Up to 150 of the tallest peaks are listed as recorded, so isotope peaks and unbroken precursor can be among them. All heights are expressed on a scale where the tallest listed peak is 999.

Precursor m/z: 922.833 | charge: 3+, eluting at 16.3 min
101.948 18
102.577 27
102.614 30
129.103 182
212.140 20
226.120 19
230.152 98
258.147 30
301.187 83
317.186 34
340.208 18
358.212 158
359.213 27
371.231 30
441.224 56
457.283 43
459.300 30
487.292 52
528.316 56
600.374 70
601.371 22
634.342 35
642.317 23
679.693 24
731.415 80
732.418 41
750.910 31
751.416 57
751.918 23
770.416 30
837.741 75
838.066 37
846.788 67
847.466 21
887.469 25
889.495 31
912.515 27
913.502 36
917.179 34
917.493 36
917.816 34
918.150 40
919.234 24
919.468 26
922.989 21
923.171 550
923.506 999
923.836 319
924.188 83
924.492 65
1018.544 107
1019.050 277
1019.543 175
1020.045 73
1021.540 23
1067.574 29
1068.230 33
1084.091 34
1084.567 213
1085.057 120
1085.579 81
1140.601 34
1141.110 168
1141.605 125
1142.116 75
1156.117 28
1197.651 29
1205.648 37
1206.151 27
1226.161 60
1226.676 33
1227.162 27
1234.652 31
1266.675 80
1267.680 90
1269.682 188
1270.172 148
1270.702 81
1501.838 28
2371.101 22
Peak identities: 301.187 = y3 +PGK; 358.212 = y4 +G; 457.283 = y5 +V; 528.316 = y6 +A; 912.515 = y10; 1266.675 = y13 +PQE; 1018.544 = y20(2+); 1140.601 = y22(2+) +IM; 230.152 = b2 +TK; 317.186 = b3 +S; 487.292 = b5 +GI; 600.374 = b6 +I; 731.415 = b7 +M; 750.910 = b14(2+); 129.103 = y1-H2O; 212.140 = b2-H2O; 919.468 = b17-NH3(2+); 258.147 = int(SGI); 371.231 = int(SGII); 642.317 = int(PDTAKE); 359.213 = y4 iso1; 601.371 = b6 iso1; 732.418 = b7 iso1; 1267.680 = y13 iso1
Top hit: TKSGIIMPDTAKEKPQEGEVVAVGPGK, probability 90%
Theoretical neutral mass: 2765.4633 Da | Explained intensity: 22% | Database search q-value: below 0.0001 | Protein: Co-chaperonin GroES (groES, A0A8S0XB40) | Species: Acididesulfobacillus acetoxydans | Neutral mass: 2765.477 Da

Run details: Sampled organism(s): Acididesulfobacillus acetoxydans. Conditions of this sample: strain: DSM 29876; material: cells; medium: anoxic basal medium with glycerol and yeast extract; time: mid-exponential phase; treatment: sulfate as electron acceptor (20 mM sulfate). The peptides result from digestion with trypsin. Measured on Orbitrap Exploris 480 (HCD).